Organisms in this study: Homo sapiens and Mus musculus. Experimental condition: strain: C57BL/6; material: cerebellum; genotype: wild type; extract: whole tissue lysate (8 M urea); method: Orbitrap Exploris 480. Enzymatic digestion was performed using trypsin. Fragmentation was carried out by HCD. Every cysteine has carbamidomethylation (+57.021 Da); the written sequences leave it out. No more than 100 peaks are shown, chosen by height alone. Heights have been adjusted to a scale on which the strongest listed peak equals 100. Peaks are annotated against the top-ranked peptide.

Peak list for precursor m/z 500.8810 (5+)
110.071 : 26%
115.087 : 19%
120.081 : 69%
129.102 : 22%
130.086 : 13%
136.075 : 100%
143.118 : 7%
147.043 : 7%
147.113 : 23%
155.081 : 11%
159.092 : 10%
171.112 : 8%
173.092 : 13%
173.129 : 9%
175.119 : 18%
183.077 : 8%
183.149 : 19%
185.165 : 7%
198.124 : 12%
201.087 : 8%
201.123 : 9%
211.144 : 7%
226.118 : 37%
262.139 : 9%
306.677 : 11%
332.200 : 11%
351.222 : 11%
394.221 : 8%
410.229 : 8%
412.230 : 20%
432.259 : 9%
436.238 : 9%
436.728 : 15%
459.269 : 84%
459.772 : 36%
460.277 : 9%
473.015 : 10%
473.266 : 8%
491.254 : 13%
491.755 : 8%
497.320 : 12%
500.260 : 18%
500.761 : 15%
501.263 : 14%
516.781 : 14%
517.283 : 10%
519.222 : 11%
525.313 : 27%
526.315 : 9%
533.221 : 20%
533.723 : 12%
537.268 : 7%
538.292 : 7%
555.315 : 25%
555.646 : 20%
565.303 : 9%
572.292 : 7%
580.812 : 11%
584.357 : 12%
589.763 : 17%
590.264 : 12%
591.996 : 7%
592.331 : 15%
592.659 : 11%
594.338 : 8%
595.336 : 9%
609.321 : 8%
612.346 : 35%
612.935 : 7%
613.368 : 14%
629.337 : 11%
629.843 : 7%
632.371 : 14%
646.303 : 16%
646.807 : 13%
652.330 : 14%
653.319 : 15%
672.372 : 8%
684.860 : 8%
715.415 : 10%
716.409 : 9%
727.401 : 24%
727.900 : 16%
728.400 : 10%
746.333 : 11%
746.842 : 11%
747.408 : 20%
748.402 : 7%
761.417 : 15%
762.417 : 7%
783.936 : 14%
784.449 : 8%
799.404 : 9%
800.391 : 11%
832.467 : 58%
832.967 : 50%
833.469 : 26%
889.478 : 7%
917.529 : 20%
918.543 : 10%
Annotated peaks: immonium F = 120.081, y(1)+ = 175.119, b(6)++ = 306.677, b(4)-H2O+ = 394.221, b(8)-H2O++ = 410.229, b(4)+ = 412.230, y(8)++ = 459.269, y(8)++ 13C = 459.772, y(3)-H2O+ = 460.277, a(5)+ = 497.320, y(9)++ = 516.781, y(9)++ 13C = 517.283, b(5)+ = 525.313, b(5)+ 13C = 526.315, y(15)+++ = 555.315, y(15)+++ 13C = 555.646, y(10)-NH3++ = 572.292, y(10)++ = 580.812, b(6)-H2O+ = 594.338, b(6)+ = 612.346, y(11)++ = 629.337, y(11)++ 13C = 629.843, y(13)++ = 727.401, y(13)++ 13C = 727.900, y(13)++ 13C2 = 728.400, y(14)++ = 783.936, y(15)++ = 832.467, y(15)++ 13C = 832.967, y(15)++ 13C2 = 833.469, y(8)+ = 917.529
Candidates, best first: {"RPGTLSPQPLLT[Dehydrated]PQDPAALSFRR": 0.85, "another sequence or form": 0.15}
Theoretical neutral mass: 2499.3710 Da
Share of listed intensity explained: 42%
Protein: Purkinje cell protein 2 (Pcp2, P12660)